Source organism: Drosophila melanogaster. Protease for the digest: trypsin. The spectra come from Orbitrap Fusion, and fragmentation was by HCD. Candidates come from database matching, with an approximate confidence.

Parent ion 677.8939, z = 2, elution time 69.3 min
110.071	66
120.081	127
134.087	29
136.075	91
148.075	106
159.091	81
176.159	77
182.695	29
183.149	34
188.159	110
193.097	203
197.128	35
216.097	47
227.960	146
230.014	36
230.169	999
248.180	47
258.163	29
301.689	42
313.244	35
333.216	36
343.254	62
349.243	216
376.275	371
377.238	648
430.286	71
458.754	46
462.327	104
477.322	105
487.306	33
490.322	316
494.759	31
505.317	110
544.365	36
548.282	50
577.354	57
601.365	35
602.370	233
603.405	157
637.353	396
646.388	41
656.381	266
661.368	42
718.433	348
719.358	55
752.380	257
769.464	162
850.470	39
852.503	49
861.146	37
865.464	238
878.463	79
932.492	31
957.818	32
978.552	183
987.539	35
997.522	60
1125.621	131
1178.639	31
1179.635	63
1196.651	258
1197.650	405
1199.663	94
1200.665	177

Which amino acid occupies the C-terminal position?
Lysine (K)

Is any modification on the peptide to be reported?
Yes, record a TMT 6/10/11-plex tag on the N-terminus, carbamidomethylation on C5 and a TMT 6/10/11-plex tag on K7.

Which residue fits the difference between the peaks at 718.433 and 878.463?
Delta = 160.030; match: cysteine (C) with carbamidomethylation (residue mass 160.031).

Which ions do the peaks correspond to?
y_1 at 376.275 | y_2 at 477.322 | y_3 at 637.353 | y_4 at 752.380 | y_5 at 865.464 | y_6 at 978.552 | b_1 at 377.238 | b_2 at 490.322 | b_3 at 603.405 | b_4 at 718.433 | b_5 at 878.463 | a_1 at 349.243 | a_2 at 462.327 | a_5 at 850.470 | immonium F at 120.081 | intact tag at 230.169

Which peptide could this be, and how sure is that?
[+229.1629]-FILDC[+57.0215]TK[+229.1629]
Reliability: 0.99

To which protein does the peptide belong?
Eukaryotic translation elongation factor 2 (eEF2, P13060), residues 647 to 653.

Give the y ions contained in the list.
y1, y2, y3, y4, y5 and y6.

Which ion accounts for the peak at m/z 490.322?
At m/z 490.322: b_2, corresponding to the first 2 residues (FI), charge 1+.

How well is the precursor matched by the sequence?
The expected m/z is 677.8939, making the error 0.0 ppm.